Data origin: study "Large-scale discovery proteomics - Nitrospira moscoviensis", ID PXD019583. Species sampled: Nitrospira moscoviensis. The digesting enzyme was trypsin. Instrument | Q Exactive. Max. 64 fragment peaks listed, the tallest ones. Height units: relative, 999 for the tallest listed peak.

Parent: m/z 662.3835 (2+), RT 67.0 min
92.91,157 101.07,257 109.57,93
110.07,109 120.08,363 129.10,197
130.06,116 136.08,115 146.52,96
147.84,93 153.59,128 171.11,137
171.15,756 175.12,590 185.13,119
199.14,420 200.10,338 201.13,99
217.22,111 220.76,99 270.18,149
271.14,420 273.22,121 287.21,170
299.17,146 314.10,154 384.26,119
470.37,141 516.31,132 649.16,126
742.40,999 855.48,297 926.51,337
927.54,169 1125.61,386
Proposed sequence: VVAQALPELLDR (prob. 0.99)
Mods: none | Molecular formula: C59H102N16O18 | Mass error: -2.5 ppm | Matched intensity: 66% | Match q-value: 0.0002
Annotation: 101.07 (Imm-Q); 171.11 (internal VA); 171.15 (a2); 175.12 (y1); 185.13 (internal AL); 199.14 (b2); 200.10 (internal AQ); 270.18 (b3); 271.14 (internal AQA); 299.17 (internal VAQ); 516.31 (y4); 742.40 (y6); 855.48 (y7); 926.51 (y8); 1125.61 (y10)